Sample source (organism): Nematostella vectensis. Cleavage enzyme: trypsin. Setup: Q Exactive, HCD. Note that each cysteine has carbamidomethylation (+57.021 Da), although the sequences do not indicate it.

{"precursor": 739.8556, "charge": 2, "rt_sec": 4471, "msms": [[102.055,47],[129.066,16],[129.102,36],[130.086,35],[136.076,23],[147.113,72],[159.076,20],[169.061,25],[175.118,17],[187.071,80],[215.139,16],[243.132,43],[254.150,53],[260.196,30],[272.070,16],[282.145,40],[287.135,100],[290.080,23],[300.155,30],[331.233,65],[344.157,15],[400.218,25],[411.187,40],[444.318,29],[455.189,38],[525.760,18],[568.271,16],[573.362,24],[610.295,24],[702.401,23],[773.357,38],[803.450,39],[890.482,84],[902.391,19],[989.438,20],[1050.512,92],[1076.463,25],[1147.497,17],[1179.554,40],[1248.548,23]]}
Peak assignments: 147.11 -> y1 +K | 260.20 -> y2 +I | 331.23 -> y3 +A | 444.32 -> y4 +I | 573.36 -> y5 +E | 702.40 -> y6 +E | 803.45 -> y7 +T | 890.48 -> y8 +S | 1050.51 -> y9 +C | 525.76 -> y9++ | 1179.55 -> y10 +E | 187.07 -> b2 +EG | 300.16 -> b3 +L | 129.10 -> y1-H2O | 130.09 -> y1-NH3 | 169.06 -> b2-H2O | 282.15 -> b3-H2O | 411.19 -> b4-H2O | 102.06 -> a1 | 159.08 -> a2 | 215.14 -> int(LE-CO) | 243.13 -> int(LE) | 272.07 -> int(EC-H2O) | 290.08 -> int(EC)
Match: EGLECSTEEIAIK (confidence 99%)
PTMs: only the fixed ones; Precursor mass error: -0.3 ppm; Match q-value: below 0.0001